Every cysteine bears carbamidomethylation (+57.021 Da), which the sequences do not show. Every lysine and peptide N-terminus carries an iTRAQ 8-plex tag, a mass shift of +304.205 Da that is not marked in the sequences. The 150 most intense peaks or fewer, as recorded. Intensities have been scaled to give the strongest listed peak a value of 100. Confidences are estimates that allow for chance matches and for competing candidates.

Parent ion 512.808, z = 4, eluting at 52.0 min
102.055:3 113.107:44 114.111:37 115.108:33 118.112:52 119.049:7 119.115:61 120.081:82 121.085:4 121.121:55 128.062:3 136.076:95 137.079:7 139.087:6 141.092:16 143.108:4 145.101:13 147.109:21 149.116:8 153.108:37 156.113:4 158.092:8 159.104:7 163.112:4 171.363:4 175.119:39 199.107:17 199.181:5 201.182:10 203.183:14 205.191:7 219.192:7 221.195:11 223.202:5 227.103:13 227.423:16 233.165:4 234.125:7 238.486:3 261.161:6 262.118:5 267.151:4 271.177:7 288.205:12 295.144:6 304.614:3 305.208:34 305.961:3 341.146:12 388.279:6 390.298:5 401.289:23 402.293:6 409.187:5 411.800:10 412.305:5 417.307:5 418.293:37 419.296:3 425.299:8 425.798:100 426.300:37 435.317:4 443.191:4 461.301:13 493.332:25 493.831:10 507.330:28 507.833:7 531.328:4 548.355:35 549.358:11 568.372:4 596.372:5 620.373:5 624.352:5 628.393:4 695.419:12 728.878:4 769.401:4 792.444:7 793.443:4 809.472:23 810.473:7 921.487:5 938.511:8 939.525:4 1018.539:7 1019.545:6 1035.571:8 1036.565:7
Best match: IKYPENFFLLR (prob. 99%)
Modifications: only the fixed ones
Monoisotopic mass: 2047.2080 Da
Matched intensity: 68%
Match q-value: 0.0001
Observed mass: 2047.203 Da
Order not fixed by the main ion series: none
Ion assignments: 175.119 y1+ +R, 288.205 y2+ +L, 401.289 y3+ +L, 548.355 y4+ +F, 695.419 y5+ +F, 809.472 y6+ +N, 938.511 y7+ +E, 1035.571 y8+ +P, 418.293 b1+ +I, 425.798 b2++ +K, 507.330 b3++ +Y, 620.373 b5++ +PE, 158.092 y1-NH3+, 271.177 y2-NH3+, 531.328 y4-NH3+, 792.444 y6-NH3+, 921.487 y7-NH3+, 1018.539 y8-NH3+, 390.298 a1+, 199.107 internal PE-CO, 227.103 internal PE, 233.165 internal FL-CO, 234.125 internal NF-CO, 261.161 internal FL, 262.118 internal NF, 267.151 internal FF-CO, 295.144 internal FF, 341.146 internal PEN, 409.187 internal NFF, 568.372 internal KY-CO, 596.372 internal KY, 102.055 Imm-E, 136.076 Imm-Y, 113.107 tag reporter, 114.111 tag reporter, 115.108 tag reporter, 118.112 tag reporter, 119.115 tag reporter, 121.121 tag reporter, 137.079 Imm-Y 13C, 402.293 y3+ 13C, 419.296 b1+ 13C, 426.300 b2++ 13C, 507.833 b3++ 13C, 549.358 y4+ 13C, 793.443 y6-NH3+ 13C, 810.473 y6+ 13C, 1019.545 y8-NH3+ 13C, 1036.565 y8+ 13C

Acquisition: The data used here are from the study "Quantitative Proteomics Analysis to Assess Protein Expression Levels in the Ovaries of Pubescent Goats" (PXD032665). In terms of species, the sample is from Capra hircus. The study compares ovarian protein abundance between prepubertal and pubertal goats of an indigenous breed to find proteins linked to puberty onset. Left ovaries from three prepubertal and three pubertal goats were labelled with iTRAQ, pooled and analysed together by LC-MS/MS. Sample conditions: strain: Anhui white goat; material: ovary; itraq mix: prepubertal and pubertal ovaries. The protease used was trypsin. Note that the instrument was Q Exactive HF.